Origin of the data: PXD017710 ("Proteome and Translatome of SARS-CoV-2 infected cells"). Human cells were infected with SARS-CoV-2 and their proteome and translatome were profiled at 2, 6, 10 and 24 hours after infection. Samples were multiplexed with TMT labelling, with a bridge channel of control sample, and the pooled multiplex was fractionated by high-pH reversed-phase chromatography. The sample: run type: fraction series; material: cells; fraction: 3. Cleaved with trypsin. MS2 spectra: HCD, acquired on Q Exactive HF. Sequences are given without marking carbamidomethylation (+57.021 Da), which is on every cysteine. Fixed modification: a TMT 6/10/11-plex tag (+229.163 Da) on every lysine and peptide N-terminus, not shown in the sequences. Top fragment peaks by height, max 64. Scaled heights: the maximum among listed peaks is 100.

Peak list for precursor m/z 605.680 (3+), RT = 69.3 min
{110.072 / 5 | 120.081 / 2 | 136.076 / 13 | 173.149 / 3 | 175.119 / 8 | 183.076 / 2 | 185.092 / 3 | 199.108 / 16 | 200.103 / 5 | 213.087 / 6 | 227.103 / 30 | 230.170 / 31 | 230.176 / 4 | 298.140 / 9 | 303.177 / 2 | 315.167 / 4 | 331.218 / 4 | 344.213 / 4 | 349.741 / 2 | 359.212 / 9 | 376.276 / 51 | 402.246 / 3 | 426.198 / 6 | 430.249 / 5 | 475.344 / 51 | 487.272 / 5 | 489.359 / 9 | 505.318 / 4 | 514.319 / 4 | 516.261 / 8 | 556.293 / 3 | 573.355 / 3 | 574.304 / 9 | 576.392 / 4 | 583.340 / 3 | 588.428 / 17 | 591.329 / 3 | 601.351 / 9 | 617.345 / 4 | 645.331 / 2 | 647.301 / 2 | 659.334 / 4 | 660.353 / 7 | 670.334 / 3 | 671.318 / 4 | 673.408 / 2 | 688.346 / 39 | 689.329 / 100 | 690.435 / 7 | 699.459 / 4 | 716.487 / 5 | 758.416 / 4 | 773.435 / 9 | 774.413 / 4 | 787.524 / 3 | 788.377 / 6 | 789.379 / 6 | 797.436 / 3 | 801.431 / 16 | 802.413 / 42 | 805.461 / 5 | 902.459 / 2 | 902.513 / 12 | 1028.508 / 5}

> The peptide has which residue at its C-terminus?
It is lysine (K).

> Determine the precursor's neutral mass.
By the relation M = (m/z − 1.00728) × 3, M is 1814.018 Da.

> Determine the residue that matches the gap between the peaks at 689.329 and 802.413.
The gap is 113.084, which matches leucine or isoleucine (L/I), residue mass 113.084.

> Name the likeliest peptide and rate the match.
- EASGDLPEAQIVK | near certain

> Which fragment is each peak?
- 376.276: y(1)
- 475.344: y(2)
- 588.428: y(3)
- 716.487: y(4)
- 787.524: y(5)
- 359.212: b(1)
- 430.249: b(2)
- 574.304: b(4)
- 689.329: b(5)
- 802.413: b(6)
- 1028.508: b(8)
- 699.459: y(4)-NH3
- 556.293: b(4)-H2O
- 671.318: b(5)-H2O
- 331.218: a(1)
- 199.108: internal PE-CO
- 200.103: internal AQ
- 227.103: internal PE
- 298.140: internal PEA
- 426.198: internal PEAQ
- 230.170: tag ion

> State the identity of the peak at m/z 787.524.
m/z 787.524 = y(5); the last 5 residues (AQIVK), charge 1+.

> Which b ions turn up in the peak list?
b1, b2, b4, b5, b6 and b8.

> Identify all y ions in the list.
y1, y2, y3, y4 and y5.